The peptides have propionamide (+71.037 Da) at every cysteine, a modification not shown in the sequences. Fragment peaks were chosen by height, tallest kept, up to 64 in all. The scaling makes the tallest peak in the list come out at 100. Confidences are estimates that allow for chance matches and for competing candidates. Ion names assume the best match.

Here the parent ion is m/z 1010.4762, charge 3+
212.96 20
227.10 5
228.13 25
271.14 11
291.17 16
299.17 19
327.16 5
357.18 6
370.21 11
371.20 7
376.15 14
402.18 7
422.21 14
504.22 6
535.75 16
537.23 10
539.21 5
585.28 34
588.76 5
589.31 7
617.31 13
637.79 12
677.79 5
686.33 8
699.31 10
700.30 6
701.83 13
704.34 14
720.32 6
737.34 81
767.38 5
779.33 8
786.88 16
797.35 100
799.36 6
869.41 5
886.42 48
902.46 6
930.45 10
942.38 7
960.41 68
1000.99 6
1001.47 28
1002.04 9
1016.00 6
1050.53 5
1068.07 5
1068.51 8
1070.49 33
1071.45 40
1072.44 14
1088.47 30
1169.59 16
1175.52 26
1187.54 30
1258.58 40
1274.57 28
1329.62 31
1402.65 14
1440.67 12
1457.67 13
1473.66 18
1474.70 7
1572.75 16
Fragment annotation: y3 +GSK at 291.17; y4 +M at 422.21; y5 +D at 537.23; y6 +Y at 700.30; y7 +P at 797.35; y8 +Y at 960.41; y9 +Q at 1088.47; y10 +V at 1187.54; y11 +A at 1258.58; y12 +A at 1329.62; y13 +Q at 1457.67; b4 at 504.22; b5 +L at 617.31; b6 +S at 704.34; b8 +PE at 930.45; b9 +A at 1001.47; b10 +C at 1175.52; b12 +VQ at 1402.65; b13 +A at 1473.66; b14 +V at 1572.75; y7-H2O at 779.33; y9-NH3 at 1071.45; y16-H2O++ at 869.41; b6-H2O at 686.33; a5 at 589.31; int PE at 227.10; int VQ at 228.13; int QAA at 271.14; int VQA at 299.17; int AVQA at 370.21; int PYD at 376.15; int YPYD at 539.21; int PEACVQ at 699.31
Candidates:
#1 YPGWLSPEACVQAVQAAVQYPYDMGSK (very likely, 90%)
#2 PYGWLSPEACVQAVQAAVQYPYDMGSK (long shot, 5%)
These differ by one swap of neighbours.
PTMs: only the fixed ones | Formula: C137H201N33O41S2 | Calculated mass: 3028.4099 Da | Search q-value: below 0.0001 | Protein: Peroxisomal bifunctional enzyme (EHHADH, A0AAA9SND8) | Organism: Bos taurus | Observed mass: 3028.407 Da | Order not shown by the fragments: Y1-W4, P7-E8, V11-Q12, G25-K27

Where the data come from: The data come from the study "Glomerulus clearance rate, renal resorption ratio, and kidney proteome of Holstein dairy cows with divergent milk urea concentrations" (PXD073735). Sample source (organism): Bos taurus. Conditions of this sample: strain: German Holstein; material: kidney cortex and medulla; medium: total mixed ration, 15% crude protein. Protein digestion was performed with trypsin. Acquisition instrument: Q Exactive HF.